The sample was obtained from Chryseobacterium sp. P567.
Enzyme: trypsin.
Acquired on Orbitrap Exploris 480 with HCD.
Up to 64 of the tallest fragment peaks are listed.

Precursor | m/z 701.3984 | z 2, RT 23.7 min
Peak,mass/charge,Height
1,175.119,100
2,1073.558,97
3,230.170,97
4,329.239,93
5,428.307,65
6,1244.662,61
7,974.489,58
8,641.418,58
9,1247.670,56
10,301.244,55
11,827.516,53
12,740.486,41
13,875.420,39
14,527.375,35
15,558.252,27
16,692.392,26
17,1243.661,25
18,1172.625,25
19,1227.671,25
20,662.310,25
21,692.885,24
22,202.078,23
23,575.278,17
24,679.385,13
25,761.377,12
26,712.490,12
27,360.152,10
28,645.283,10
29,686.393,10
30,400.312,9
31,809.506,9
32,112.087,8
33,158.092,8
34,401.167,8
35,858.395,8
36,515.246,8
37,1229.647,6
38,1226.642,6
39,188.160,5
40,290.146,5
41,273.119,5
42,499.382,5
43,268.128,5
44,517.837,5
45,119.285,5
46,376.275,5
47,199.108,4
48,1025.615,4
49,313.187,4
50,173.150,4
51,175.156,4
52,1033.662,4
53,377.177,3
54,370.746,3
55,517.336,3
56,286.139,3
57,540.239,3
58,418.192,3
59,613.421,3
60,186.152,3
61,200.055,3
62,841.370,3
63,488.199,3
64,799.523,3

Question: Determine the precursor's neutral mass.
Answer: Multiplying (m/z − 1.00728) by 2 gives a neutral mass of 1400.782 Da.

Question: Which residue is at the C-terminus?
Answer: R (arginine).

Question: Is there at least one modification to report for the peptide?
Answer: Yep: a TMT 6/10/11-plex tag on the N-terminus.

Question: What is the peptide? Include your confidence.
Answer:
1. (tmt)-VVVNVSPTSDR, 0.99

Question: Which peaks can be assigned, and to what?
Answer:
112.09	imm. R-17
158.09	y1-17
175.12	y1
199.11	int PT
230.17	whole tag
268.13	int SPT-18
273.12	y2-17
286.14	int SPT
290.15	y2
301.24	a1
313.19	int VVN
329.24	b1
360.15	y3-17
377.18	y3
400.31	a2
401.17	int PTSD
428.31	b2
499.38	a3
527.38	b3
558.25	y5-17
575.28	y5
613.42	a4
641.42	b4
645.28	y6-17
662.31	y6
692.39	p-18(2+)
692.89	p-17(2+)
712.49	a5
740.49	b5
761.38	y7
799.52	a6
809.51	b6-18
827.52	b6
858.40	y8-17
875.42	y8
974.49	y9
1025.62	b8
1073.56	y10
1227.67	b10